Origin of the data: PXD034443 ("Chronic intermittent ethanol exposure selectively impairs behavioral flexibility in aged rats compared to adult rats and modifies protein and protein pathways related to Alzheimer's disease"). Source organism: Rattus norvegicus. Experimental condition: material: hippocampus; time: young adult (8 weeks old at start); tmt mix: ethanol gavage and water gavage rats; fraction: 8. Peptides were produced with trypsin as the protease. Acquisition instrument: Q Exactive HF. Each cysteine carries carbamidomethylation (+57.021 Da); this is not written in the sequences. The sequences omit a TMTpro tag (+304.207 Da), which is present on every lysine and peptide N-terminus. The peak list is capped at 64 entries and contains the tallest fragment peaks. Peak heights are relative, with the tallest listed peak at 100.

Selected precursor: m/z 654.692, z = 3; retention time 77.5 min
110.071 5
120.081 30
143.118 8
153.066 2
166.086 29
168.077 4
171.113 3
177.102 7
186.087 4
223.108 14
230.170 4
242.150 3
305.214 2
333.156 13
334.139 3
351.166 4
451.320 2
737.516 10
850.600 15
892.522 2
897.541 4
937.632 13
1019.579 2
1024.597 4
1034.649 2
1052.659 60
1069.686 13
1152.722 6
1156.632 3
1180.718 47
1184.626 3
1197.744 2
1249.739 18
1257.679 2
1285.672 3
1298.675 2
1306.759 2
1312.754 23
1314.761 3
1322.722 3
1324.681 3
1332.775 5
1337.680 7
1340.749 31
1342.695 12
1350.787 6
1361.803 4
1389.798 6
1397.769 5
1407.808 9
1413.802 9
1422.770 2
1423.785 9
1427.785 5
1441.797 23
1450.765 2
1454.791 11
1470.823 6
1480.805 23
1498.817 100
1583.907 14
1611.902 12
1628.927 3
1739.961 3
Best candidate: KLSDQCTGLQGF (99%)
PTMs: only the fixed ones
Formula: C73[13C]14H142N18[15N]4O26S
Share of listed intensity explained: 75%
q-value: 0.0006
Specificity: one end was not made by the enzyme
Peak annotations:
120.081: imm F
143.118: internal-GL-CO
166.086: y1+
171.113: internal-GL
186.087: internal-QG
223.108: y2+
242.150: internal-LQ
305.214: intact tag
333.156: y3-H2O+
334.139: y3-NH3+
351.166: y3+
737.516: b1+
850.600: b2+
937.632: b3+
1034.649: b4-H2O+
1052.659: b4+
1152.722: a5+
1180.718: b5+
1312.754: a6+
1340.749: b6+
1413.802: a7+
1423.785: b7-H2O+
1441.797: b7+
1470.823: a8+
1480.805: b8-H2O+
1498.817: b8+
1583.907: a9+
1611.902: b9+
1739.961: b10+